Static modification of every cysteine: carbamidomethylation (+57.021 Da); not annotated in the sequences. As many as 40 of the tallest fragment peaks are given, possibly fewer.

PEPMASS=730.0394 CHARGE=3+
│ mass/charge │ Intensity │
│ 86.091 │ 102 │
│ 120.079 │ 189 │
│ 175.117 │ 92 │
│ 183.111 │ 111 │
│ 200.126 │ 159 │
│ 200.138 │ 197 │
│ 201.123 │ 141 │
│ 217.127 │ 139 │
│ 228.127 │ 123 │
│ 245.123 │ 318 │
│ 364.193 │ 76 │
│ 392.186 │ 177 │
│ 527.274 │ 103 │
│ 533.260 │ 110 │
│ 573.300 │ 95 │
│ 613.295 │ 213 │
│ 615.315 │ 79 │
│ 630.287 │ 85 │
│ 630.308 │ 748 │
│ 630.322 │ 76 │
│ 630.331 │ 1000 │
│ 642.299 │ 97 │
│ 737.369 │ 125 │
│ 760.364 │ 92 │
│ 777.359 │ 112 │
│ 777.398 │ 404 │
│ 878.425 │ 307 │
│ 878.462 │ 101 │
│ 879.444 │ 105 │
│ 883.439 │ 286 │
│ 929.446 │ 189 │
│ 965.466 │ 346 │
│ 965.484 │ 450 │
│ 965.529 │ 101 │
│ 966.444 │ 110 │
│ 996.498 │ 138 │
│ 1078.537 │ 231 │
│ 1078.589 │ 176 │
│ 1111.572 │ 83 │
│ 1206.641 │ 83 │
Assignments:
y1 +R	175.117
y4 +TQE	533.260
y5 +P	630.322
y6 +F	777.398
y7 +T	878.425
y8 +S	965.466
y9 +L	1078.537
y10 +Q	1206.641
b2 +NL	228.127
y5-NH3	613.295
y6-NH3	760.364
b8-NH3	965.484
a2	200.138
internal PFF	392.186
imm F	120.079
Rank 1: NLPFFYSLQLSTFPTQER
Probability: 0.99
Lower-ranked matches: -
Calculated mass: 2187.1001 Da; Mass error: -1.7 ppm; Matched intensity: 39%; Backbone bonds with an ion: 9 of 17; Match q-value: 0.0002; Measured neutral mass: 2187.096 Da; Stretches of unproven order: N1-L2, P3-L8, T15-E17

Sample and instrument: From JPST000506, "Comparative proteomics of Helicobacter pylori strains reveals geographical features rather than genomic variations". Recorded for this sample: organism: Helicobacter pylori. Cleavage enzyme: trypsin.